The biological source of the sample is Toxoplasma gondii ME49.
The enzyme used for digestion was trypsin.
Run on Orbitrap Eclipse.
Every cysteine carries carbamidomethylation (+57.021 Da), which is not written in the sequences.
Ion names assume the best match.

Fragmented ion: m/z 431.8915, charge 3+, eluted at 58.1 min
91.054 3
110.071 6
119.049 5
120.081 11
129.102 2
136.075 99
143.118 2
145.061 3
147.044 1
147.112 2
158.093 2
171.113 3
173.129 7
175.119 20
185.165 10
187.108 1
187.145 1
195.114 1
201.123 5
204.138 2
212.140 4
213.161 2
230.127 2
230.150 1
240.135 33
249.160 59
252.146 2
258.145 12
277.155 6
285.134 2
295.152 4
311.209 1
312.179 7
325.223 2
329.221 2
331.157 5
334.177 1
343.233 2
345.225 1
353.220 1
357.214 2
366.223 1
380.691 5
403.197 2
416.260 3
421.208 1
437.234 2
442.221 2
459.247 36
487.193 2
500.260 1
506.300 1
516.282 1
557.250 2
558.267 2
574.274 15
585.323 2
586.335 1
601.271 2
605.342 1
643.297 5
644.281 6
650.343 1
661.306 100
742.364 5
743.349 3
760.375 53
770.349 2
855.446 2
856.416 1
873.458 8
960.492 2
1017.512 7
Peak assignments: 110.071 (immonium H); 120.081 (immonium F); 136.075 (immonium Y); 143.118 (int(IG-28)); 145.061 (int(GS)); 158.093 (y1-17); 171.113 (int(IG)); 173.129 (int(SL-28)); 175.119 (y1); 185.165 (int(LV-28)); 187.108 (int(VS)); 201.123 (int(SL)); 213.161 (int(LV)); 230.127 (y3(2+)); 240.135 (int(IGS-18)); 249.160 (a2); 258.145 (int(IGS)); 277.155 (b2); 285.134 (int(FH)); 295.152 (y2-17); 312.179 (y2); 331.157 (y5(2+)); 334.177 (b3); 357.214 (int(GSLV)); 380.691 (y6(2+)); 403.197 (b4-18); 421.208 (b4); 437.234 (y7(2+)); 442.221 (y3-17); 459.247 (y3); 487.193 (int(SDFH)); 500.260 (y9-18(2+)); 516.282 (b5-18); 557.250 (y4-17); 574.274 (y4); 643.297 (y5-18); 644.281 (y5-17); 661.306 (y5); 742.364 (y6-18); 743.349 (y6-17); 760.375 (y6); 855.446 (y7-18); 873.458 (y7); 960.492 (y8); 1017.512 (y9)
Putative peptide: YIGSLVSDFHR, near certain
PTMs: none | Calculated mass: 1292.6513 Da | Protein match: fructose-bisphosphatase (TGME49_247510, A0A125YGG4) | Residues: 274-284 | Organism: Toxoplasma gondii | Measured neutral mass: 1292.653 Da | Order taken from the database: Y1-I2